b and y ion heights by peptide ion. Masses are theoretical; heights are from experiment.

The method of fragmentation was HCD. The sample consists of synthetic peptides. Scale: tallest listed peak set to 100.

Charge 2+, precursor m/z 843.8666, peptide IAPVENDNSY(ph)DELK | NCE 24
147.113;1 [y(1)+]
185.128;2 [b(2)+]
260.197;1 [y(2)+]
282.181;1 [b(3)+]
381.250;1 [b(4)+]
510.292;1 [b(5)+]
751.806;100 [y(12)++]
787.325;8 [y(13)++]
834.328;2 [y(6)+]
948.371;2 [y(7)+]
1063.398;2 [y(8)+]
1177.441;5 [y(9)+]
1306.484;4 [y(10)+]
1502.605;2 [y(12)+]

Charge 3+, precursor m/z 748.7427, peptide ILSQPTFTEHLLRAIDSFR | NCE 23
175.119;3 [y(1)+]
227.175;32 [b(2)+]
314.207;5 [b(3)+]
409.219;6 [y(3)+]
442.266;10 [b(4)+]
614.352;1 [y(10)++]
802.931;3 [y(13)++]
853.455;5 [y(14)++]
901.981;100 [y(15)++]
918.504;5 [b(16)++]
966.010;8 [y(16)++]
1009.526;56 [y(17)++]
1017.525;5 [b(9)+]
1066.068;3 [y(18)++]

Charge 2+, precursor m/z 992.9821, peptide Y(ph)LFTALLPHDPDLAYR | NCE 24
175.119;4 [y(1)+]
338.182;1 [y(2)+]
357.121;1 [b(2)+]
409.219;1 [y(3)+]
504.189;2 [b(3)+]
522.303;8 [y(4)+]
542.265;2 [y(9)++]
598.807;2 [y(10)++]
605.237;2 [b(4)+]
676.274;11 [b(5)+]
690.867;5 [y(12)++]
734.383;28 [y(6)+]
741.391;11 [y(13)++]
789.358;27 [b(6)+]
814.925;8 [y(14)++]
849.410;4 [y(7)+]
902.442;30 [b(7)+]
986.469;2 [y(8)+]
1083.522;100 [y(9)+]
1196.606;21 [y(10)+]
1251.581;19 [b(10)+]
1309.690;10 [y(11)+]
1380.727;5 [y(12)+]
1463.661;5 [b(12)+]

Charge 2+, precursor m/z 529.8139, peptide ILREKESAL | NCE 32
132.102;58 [y(1)+]
203.139;38 [y(2)+]
227.175;13 [b(2)+]
385.232;25 [b(6)++]
428.748;44 [b(7)++]
464.267;100 [b(8)++]
473.272;83 [y(8)++]
512.319;16 [b(4)+]
640.414;48 [b(5)+]
769.457;83 [b(6)+]
832.452;26 [y(7)+]
856.489;39 [b(7)+]
927.526;34 [b(8)+]
945.536;37 [y(8)+]

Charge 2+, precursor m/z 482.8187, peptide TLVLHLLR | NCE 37
175.119;57 [y(1)+]
215.139;100 [b(2)+]
269.677;50 [y(4)++]
288.203;27 [y(2)+]
314.207;14 [b(3)+]
326.219;19 [y(5)++]
375.753;7 [y(6)++]
401.287;34 [y(3)+]
432.295;2 [y(7)++]
538.346;81 [y(4)+]
651.430;93 [y(5)+]
750.498;98 [y(6)+]
863.583;5 [y(7)+]